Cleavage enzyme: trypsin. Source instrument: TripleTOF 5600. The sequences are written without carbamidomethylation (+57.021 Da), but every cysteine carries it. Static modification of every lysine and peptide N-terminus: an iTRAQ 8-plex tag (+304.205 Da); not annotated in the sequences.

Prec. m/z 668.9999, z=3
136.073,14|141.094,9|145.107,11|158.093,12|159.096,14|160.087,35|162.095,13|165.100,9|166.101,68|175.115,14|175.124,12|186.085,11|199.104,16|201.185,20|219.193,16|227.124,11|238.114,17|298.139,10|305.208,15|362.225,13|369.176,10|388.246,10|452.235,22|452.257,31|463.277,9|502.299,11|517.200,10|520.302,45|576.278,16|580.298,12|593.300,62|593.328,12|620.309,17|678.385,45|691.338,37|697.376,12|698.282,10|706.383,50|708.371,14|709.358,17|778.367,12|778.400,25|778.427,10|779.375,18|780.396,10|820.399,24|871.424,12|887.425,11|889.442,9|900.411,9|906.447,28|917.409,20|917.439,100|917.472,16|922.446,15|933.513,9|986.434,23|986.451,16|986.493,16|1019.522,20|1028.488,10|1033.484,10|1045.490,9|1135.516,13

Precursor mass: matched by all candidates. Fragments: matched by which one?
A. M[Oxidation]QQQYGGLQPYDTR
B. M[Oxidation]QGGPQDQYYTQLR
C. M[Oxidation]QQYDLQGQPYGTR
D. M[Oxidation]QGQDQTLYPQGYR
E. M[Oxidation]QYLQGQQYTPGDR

Candidate C. The matched b and y ions number 4 for A, 2 for B, 9 for C, 3 for D and 2 for E.

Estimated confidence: firm, 99%
Explained peaks: 136.07 [immonium Y], 158.09 [y1-NH3], 452.26 [b1], 576.28 [y5-NH3], 580.30 [b2], 593.30 [y5], 691.34 [b3-NH3], 708.37 [b3], 778.40 [y7], 871.42 [b4], 906.45 [y8], 986.45 [b5], 1019.52 [y9]